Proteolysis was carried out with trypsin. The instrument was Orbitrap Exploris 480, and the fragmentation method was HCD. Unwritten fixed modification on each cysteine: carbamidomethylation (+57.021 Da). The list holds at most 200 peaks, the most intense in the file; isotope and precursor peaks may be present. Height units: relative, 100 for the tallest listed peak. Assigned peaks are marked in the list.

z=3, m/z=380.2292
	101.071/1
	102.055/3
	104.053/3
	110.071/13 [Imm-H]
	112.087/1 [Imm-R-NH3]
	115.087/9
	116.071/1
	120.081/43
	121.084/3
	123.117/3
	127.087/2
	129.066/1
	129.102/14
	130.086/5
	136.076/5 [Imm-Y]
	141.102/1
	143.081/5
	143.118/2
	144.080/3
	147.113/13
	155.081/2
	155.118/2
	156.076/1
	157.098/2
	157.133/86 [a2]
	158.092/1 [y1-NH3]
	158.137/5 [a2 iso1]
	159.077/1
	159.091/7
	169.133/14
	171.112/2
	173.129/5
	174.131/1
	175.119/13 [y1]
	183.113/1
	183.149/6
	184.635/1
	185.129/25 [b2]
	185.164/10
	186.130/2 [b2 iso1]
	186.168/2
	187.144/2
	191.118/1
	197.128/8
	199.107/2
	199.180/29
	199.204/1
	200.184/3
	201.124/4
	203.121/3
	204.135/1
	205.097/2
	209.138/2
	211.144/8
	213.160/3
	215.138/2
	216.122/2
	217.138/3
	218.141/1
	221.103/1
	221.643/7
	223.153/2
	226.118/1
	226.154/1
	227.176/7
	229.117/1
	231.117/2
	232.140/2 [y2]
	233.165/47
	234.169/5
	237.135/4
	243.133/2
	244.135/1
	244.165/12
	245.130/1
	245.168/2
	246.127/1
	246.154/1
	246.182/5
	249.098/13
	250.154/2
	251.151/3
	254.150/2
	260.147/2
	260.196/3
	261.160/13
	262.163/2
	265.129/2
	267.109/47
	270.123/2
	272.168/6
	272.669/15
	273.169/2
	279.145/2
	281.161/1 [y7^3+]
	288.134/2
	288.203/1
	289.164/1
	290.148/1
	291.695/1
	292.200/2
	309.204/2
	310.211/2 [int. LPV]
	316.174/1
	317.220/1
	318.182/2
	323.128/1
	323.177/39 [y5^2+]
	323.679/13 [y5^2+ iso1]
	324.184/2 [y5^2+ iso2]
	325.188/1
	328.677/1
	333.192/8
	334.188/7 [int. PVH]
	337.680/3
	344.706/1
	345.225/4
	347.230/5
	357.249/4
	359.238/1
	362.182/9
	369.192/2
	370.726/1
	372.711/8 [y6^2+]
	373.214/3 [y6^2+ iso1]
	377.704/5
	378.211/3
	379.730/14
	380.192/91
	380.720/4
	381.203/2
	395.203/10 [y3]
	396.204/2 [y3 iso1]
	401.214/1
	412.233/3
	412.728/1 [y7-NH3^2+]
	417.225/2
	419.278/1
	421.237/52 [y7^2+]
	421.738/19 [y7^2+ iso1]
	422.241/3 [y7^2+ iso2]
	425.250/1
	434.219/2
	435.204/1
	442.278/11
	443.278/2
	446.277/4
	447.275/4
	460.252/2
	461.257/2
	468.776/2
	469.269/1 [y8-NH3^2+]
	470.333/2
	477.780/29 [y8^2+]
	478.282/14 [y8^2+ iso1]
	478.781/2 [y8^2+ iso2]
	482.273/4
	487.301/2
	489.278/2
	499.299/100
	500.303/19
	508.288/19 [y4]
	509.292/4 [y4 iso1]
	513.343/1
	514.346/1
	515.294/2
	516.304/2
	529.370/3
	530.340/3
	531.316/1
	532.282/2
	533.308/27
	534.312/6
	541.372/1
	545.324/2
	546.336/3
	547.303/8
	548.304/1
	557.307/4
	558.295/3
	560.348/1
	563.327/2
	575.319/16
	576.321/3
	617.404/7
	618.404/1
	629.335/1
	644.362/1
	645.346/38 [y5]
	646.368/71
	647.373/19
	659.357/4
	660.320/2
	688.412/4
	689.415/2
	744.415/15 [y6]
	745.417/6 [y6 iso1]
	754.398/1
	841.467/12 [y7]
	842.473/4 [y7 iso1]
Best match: AILPVHLYGR [0.99]
Modifications: none; Monoisotopic mass: 1137.6659 Da; Precursor error: -0.1 ppm; Neutral mass: 1137.666 Da